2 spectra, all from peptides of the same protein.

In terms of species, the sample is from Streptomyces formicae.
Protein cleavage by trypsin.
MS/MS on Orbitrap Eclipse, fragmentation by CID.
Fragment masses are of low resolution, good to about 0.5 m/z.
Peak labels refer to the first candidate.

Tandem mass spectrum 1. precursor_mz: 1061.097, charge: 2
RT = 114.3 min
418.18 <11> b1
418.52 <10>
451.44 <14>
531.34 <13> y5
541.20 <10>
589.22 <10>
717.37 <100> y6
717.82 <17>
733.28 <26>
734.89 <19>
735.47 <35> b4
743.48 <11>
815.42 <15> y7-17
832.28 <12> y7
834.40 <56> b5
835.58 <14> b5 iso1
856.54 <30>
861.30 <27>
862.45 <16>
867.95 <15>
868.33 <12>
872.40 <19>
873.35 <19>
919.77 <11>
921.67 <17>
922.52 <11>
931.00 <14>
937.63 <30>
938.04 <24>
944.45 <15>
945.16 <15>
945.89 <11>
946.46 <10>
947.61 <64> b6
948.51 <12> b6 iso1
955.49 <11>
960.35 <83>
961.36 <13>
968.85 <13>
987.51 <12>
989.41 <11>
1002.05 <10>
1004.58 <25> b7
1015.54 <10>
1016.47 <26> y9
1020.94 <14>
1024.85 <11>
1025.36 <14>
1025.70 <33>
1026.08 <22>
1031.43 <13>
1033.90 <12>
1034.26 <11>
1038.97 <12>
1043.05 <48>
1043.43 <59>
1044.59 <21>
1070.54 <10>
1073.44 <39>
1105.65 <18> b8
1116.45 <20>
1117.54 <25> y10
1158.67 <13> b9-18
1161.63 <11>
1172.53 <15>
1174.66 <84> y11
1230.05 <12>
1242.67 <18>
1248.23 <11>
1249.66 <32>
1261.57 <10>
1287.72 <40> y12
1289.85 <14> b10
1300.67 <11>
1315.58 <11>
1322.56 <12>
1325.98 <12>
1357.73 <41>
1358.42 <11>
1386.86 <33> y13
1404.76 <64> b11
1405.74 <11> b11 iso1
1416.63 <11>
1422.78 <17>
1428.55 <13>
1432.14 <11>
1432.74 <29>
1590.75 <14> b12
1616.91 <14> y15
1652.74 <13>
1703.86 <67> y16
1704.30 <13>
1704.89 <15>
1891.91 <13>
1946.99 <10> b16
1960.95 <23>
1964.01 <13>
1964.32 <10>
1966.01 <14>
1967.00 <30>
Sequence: [TMTpro]-LSTEVLGTALDWVLSGR (99%)

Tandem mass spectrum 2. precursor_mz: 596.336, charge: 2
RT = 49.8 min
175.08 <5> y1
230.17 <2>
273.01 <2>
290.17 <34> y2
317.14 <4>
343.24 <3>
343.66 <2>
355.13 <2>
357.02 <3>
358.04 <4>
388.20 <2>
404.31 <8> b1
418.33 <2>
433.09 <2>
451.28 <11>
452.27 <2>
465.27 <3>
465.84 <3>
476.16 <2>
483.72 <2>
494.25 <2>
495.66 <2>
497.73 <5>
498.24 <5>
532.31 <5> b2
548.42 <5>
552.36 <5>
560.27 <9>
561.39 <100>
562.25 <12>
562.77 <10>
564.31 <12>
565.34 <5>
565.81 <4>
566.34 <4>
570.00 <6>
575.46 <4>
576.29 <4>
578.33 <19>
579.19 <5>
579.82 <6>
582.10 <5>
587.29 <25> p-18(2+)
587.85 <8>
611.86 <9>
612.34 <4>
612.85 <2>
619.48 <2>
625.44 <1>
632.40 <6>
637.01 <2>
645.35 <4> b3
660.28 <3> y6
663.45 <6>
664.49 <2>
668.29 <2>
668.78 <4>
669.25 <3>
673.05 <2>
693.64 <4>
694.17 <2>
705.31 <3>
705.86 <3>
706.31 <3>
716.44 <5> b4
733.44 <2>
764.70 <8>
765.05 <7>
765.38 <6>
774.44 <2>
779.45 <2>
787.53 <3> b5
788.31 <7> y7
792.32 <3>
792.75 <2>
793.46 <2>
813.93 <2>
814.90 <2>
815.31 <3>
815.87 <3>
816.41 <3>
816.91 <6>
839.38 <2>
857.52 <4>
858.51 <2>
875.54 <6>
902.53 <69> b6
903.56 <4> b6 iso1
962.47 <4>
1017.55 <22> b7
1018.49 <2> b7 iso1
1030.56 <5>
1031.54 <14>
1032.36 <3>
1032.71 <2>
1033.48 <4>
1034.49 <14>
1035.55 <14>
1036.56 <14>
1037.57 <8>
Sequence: [TMTpro]-VQLAADDR (99%)

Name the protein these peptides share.
Serine/threonine-protein kinase PknG (KY5_2808, A0A291Q8I0).

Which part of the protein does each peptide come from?
VQLAADDR (681-688), LSTEVLGTALDWVLSGR (760-776).

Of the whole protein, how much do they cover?
The covered part amounts to 25 of 841 residues (3%).